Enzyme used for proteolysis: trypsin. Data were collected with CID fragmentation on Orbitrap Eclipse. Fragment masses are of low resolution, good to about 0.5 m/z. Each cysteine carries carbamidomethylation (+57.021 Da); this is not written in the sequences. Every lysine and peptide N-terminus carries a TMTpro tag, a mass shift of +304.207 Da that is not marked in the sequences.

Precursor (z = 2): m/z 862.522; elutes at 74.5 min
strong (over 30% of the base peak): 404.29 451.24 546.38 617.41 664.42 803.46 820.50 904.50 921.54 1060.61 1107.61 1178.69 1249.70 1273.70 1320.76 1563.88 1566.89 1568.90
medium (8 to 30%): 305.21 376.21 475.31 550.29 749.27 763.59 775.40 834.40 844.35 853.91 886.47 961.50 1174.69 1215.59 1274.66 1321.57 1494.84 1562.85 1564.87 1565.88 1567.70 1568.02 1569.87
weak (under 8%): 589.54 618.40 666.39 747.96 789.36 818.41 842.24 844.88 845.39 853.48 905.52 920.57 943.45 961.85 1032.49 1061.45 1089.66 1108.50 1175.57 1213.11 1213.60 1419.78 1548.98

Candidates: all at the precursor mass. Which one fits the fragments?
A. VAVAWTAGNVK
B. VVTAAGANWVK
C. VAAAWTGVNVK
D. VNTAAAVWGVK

Option: C; peptide: VAAAWTGVNVK.

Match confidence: 0.99
Peak assignments:
y1 451.24
y2 550.29
y3 664.42
y4 763.59
y5 820.50
y6 921.54
y7 1107.61
y8 1178.69
y9 1249.70
y10 1320.76
b1 404.29
b2 475.31
b3 546.38
b4 617.41
b5 803.46
b6 904.50
b7 961.50
b8 1060.61
b9 1174.69
b10 1273.70
y7-H2O 1089.66
b6-H2O 886.47
b7-H2O 943.45
a1 376.21
a4 589.54
parent-H2O++ 853.48
b4 iso1 618.40
b6 iso1 905.52
b8 iso1 1061.45
y7 iso1 1108.50
b9 iso1 1175.57
b10 iso1 1274.66
y10 iso1 1321.57